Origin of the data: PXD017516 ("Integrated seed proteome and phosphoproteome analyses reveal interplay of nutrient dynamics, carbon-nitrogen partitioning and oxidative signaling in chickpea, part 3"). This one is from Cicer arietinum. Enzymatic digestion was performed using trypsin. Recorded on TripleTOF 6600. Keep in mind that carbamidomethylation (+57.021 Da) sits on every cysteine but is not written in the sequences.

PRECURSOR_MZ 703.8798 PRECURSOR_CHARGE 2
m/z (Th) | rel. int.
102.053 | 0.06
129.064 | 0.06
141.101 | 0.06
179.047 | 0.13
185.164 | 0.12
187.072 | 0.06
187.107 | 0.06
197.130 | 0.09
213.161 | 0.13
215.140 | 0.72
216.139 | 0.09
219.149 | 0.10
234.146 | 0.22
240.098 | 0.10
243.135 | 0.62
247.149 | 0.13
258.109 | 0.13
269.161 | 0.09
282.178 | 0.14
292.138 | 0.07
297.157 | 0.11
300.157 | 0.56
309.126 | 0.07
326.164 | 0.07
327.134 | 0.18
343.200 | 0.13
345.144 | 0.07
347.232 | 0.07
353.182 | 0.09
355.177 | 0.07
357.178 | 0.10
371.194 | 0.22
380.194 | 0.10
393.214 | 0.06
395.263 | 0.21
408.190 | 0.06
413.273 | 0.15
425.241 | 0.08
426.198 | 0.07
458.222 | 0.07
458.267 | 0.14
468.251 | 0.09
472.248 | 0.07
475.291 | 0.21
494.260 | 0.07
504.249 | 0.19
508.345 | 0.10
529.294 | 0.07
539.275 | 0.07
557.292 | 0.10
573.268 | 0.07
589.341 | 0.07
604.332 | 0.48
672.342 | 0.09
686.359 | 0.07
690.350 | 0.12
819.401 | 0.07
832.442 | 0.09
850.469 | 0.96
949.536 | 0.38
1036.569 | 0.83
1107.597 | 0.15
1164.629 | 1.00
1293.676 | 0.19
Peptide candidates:
1. LEGASVFVEQISK [0.99]
PTMs: none
Precursor error: -0.2 ppm
Bond coverage: 10 of 12
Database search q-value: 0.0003
Residues whose order the peaks leave open: F7-V8, S12-K13
Fragment assignments:
ion	m/z
int. EG	187.072
int. SV	187.107
a2+	215.140
y2+	234.146
int. EQ-H2O	240.098
b2+	243.135
int. EQ	258.109
b3+	300.157
y6-H2O++	343.200
int. EGAS	345.144
y3+	347.232
b4-H2O+	353.182
int. VEQ	357.178
b4+	371.194
b5+	458.222
y4-NH3+	458.267
y4+	475.291
int. FVEQ	504.249
b6+	557.292
y5+	604.332
b7-H2O+	686.359
y7+	850.469
y8+	949.536
y9+	1036.569
y10+	1107.597
y11+	1164.629
y12+	1293.676